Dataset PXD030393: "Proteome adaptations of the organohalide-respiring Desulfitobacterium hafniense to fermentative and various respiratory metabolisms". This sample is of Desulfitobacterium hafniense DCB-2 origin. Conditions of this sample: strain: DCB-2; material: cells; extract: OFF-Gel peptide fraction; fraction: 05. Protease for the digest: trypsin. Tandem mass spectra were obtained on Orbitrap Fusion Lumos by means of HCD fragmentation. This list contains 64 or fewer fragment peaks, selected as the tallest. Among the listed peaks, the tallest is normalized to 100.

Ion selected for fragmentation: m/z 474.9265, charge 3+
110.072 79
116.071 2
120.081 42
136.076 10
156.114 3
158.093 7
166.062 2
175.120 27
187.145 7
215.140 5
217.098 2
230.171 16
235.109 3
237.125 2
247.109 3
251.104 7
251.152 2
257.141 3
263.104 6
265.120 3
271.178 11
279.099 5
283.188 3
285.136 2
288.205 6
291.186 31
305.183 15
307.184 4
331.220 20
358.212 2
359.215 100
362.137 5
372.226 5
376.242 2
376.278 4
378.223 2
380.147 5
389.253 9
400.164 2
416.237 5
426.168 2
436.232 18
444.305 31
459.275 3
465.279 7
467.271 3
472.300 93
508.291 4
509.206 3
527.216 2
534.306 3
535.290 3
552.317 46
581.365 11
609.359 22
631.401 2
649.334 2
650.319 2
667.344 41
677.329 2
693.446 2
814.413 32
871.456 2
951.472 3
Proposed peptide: [TMT6plex]-EIHFDYTLR
Conf.: confident
Modified residues: a TMT 6/10/11-plex tag on the N-terminus
Molecular formula: C63[13C]4H100N15[15N]O18
Theoretical neutral mass: 1421.7506 Da
Explained intensity: 89%
Backbone bonds with an ion: 8 of 8
Species: Desulfitobacterium hafniense
Neutral mass: 1421.758 Da
Residues whose order the peaks leave open: none
Annotated peaks:
imm(H): 110.072
imm(F): 120.081
imm(Y): 136.076
y1-NH3: 158.093
y1: 175.120
internal TL-CO: 187.145
internal TL: 215.140
cleaved tag: 230.171
internal FD-CO: 235.109
internal YT-CO: 237.125
internal YT-H2O: 247.109
internal DY-CO: 251.104
internal IH: 251.152
internal HF-CO: 257.141
internal FD: 263.104
internal YT: 265.120
y2-NH3: 271.178
internal DY: 279.099
internal HF: 285.136
y2: 288.205
b3++: 305.183
a1: 331.220
b1: 359.215
internal DYT-H2O: 362.137
y3-NH3: 372.226
internal DYT: 380.147
y3: 389.253
internal HFD: 400.164
internal FDY: 426.168
b5++: 436.232
a2: 444.305
b2: 472.300
internal FDYT: 527.216
y4-H2O: 534.306
y4-NH3: 535.290
y4: 552.317
a3: 581.365
b3: 609.359
y5-H2O: 649.334
y5-NH3: 650.319
y5: 667.344
y6: 814.413
b5: 871.456
y7: 951.472